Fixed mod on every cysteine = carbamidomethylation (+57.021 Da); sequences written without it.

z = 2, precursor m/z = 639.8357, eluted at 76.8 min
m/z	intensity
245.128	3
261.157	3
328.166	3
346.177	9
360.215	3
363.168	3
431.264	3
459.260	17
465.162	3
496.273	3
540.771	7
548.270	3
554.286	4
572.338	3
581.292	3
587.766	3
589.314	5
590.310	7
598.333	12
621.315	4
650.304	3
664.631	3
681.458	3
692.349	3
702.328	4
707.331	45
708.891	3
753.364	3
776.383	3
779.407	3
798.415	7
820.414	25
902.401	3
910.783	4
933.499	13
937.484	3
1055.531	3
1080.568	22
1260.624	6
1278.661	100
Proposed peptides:
#1 TPFILGWTGMR	0.99
Molecular formula: C60H91N15O14S; Mass error: -1.7 ppm; Intensity explained: 69%; Bond coverage: 6 of 10; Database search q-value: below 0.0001
Assigned peaks:
245.128,internal-PF
328.166,b3-18
346.177,b3
431.264,a4
459.260,b4
589.314,y10(2+)
650.304,y5
707.331,y6
820.414,y7
933.499,y8
1080.568,y9
1278.661,precursor

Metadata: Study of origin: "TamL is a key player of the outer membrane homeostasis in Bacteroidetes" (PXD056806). The specimen is from Flavobacterium johnsoniae. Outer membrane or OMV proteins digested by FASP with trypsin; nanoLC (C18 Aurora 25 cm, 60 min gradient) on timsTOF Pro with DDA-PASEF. Conditions of this sample: medium: CYE medium. The proteins were cleaved with trypsin. Instrument of acquisition: timsTOF Pro.